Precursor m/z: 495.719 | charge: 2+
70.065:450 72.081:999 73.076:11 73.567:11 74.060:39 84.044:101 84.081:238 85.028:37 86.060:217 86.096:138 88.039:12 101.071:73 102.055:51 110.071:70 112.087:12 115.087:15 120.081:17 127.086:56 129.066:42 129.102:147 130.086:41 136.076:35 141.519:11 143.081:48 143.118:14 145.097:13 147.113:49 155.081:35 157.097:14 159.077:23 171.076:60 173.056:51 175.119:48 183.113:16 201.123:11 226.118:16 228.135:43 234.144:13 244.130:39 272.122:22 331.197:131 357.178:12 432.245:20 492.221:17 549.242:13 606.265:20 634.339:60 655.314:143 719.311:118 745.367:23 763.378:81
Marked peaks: y1 +K 147.11 | y5 719.31 | b2 +GD 173.06 | b3 +V 272.12 | y1-H2O 129.10 | y1-NH3 130.09 | a3 244.13 | V immonium 72.08 | K-NH3 immonium 84.08 | D immonium 88.04 | F immonium 120.08 | Y immonium 136.08
Top hit: GDVM(+15.99)DFYK, 75%
Observed mass: 989.423 Da
Probable second peptide in the scan: AGVETTTPSK, 2+, precursor 495.76. Ions: b2 129.07 | b3 228.14 | y2 234.14 | y3 331.20 | b4 357.18 | y4 432.25 | y6 634.34 | y7 763.38

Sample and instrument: Source organism: Homo sapiens. Conditions of this sample: material: left anterior descending coronary artery, distal segment. Proteins were digested with trypsin. The measurements used Q Exactive HF as the mass spectrometer and HCD for fragmentation.